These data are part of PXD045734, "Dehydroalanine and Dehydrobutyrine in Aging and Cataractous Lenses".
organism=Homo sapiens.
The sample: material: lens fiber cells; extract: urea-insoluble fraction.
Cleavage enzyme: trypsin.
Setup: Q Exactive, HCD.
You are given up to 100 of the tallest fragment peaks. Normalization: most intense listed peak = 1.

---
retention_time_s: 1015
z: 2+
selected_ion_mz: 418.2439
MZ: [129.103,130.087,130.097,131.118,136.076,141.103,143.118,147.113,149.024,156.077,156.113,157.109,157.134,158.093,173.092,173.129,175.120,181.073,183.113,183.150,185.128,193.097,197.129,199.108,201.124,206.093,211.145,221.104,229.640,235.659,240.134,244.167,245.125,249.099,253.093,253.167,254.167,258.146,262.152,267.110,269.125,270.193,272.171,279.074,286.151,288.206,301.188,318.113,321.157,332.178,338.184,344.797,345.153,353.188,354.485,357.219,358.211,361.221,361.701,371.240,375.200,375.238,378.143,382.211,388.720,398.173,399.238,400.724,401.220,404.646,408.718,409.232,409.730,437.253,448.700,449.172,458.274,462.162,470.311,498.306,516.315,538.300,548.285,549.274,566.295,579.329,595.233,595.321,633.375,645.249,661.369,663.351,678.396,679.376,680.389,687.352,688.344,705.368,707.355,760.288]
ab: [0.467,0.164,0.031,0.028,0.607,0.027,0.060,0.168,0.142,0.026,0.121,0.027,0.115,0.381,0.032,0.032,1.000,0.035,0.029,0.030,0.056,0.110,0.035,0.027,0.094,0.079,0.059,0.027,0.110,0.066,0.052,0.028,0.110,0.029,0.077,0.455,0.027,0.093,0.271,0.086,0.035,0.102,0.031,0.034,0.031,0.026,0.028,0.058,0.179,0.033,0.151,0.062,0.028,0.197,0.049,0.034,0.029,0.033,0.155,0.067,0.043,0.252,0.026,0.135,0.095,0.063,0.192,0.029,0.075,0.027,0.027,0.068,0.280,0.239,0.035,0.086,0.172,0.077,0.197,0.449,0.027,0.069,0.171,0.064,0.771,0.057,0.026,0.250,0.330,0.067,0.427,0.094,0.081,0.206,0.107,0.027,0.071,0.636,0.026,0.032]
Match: KVVGNYR
Certainty: less likely, 30%
Close rivals: anything else (more likely than not, 70%)
What each peak is: [(175.120, "y1"), (338.184, "y2"), (498.306, "b5"), (661.369, "b6"), (157.109, "y1-H2O"), (158.093, "y1-NH3"), (321.157, "y2-NH3"), (211.145, "b2-NH3"), (470.311, "a5"), (633.375, "a6"), (409.232, "p-H2O 2+"), (409.730, "p-NH3 2+"), (136.076, "imm. Y")]